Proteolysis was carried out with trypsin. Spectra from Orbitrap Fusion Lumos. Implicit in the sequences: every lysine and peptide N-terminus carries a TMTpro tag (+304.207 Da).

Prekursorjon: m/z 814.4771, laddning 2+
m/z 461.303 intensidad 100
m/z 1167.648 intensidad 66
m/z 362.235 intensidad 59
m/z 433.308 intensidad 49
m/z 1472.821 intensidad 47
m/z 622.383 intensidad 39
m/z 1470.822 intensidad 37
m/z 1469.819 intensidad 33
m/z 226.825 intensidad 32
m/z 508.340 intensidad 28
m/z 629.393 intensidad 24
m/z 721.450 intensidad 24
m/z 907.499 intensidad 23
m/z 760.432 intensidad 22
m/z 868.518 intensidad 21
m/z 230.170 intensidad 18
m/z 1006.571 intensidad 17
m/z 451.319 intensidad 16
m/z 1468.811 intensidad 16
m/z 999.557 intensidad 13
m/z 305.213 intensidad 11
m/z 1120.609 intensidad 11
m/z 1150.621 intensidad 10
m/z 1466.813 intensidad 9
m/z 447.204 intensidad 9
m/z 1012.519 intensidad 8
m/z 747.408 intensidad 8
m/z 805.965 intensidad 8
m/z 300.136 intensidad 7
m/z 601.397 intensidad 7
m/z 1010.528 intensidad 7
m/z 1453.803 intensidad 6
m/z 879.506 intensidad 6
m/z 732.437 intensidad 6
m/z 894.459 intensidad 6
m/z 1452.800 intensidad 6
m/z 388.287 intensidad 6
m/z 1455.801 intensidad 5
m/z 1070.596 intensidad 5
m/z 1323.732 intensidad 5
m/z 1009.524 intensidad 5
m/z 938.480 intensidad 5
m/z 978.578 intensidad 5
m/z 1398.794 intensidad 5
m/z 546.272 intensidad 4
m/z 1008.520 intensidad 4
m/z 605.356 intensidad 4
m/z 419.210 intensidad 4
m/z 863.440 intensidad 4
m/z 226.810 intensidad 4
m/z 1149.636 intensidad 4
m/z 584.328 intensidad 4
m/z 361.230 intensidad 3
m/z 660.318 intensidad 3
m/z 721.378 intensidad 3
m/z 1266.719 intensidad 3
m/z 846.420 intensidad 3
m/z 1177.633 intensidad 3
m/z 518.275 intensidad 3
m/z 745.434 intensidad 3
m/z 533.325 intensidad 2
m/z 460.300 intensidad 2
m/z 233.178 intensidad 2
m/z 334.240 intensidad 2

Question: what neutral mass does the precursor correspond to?
Result 1626.940 Da; calc: (m/z − 1.00728) × 2.

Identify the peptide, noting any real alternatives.
GVPAMFVNGK, 99%

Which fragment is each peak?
{"internal-PAM": 300.136, "cleaved tag": 305.213, "a(1)": 334.240, "b(1)": 362.235, "a(2)": 433.308, "internal-PAMF": 447.204, "y(1)": 451.319, "b(2)": 461.303, "y(2)": 508.340, "internal-PAMFV": 546.272, "y(8) 2+": 584.328, "a(4)": 601.397, "y(3)-NH3": 605.356, "y(3)": 622.383, "b(4)": 629.393, "internal-PAMFVN": 660.318, "y(4)": 721.450, "a(5)": 732.437, "b(5)": 760.432, "precursor-NH3 2+": 805.965, "y(5)": 868.518, "a(6)": 879.506, "b(6)": 907.499, "a(7)": 978.578, "y(6)": 999.557, "b(7)": 1006.571, "y(7)": 1070.596, "b(8)": 1120.609, "a(9)": 1149.636, "y(8)-NH3": 1150.621, "y(8)": 1167.648, "b(9)": 1177.633, "y(9)": 1266.719}

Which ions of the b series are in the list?
b1, b2, b4, b5, b6, b7, b8 and b9.

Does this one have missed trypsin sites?
The peptide contains none.